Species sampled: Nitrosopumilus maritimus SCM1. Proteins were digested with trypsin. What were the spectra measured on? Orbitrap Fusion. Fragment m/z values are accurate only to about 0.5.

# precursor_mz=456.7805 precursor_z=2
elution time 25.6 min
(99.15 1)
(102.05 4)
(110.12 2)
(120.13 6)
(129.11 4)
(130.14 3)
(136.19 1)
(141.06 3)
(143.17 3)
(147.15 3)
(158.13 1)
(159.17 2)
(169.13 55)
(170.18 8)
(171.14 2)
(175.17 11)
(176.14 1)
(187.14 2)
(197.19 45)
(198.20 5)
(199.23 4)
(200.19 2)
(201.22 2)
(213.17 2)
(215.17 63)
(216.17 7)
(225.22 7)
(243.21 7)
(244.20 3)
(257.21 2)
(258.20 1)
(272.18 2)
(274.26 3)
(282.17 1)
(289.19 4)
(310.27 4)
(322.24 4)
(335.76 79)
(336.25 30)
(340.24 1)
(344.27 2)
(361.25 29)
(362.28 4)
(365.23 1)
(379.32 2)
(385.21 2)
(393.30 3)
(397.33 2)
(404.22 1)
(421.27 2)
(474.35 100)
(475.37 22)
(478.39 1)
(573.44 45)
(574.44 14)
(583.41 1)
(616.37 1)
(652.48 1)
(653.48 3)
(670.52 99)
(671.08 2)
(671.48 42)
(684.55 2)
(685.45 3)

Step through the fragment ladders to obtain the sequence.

The precursor ion (m/z 456.7805, charge 2+) has a neutral mass of 911.546 Da.

Series: y; read from: C-terminus; start: water plus a proton (19.018):
y1 175.17: +156.15 = R
y2 274.26: +99.09 = V
y3 361.25: +86.99 = S
y4 474.35: +113.10 = L/I
y5 573.44: +99.09 = V
y6 670.52: +97.08 = P
Subtracting the last y ion from MH+: 242.03 = a gap, perhaps E + L/I, or K/Q + N

So far the sequence reads (242.03 Da)PVLSVR, with masses in place of the unread parts. Any L could be I.

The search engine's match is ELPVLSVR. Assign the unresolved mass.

242.03 = EL (calculated 242.127)
The peptide's calculated mass is 911.544 Da.

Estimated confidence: 0.99
Annotation: 175.17 y1, 274.26 y2, 361.25 y3, 474.35 y4, 573.44 y5, 670.52 y6, 335.76 y6(2+), 243.21 b2, 257.21 y2-NH3, 344.27 y3-NH3, 653.48 y6-NH3, 225.22 b2-H2O, 322.24 b3-H2O, 102.05 a1, 215.17 a2, 362.28 y3 isotope, 475.37 y4 isotope, 574.44 y5 isotope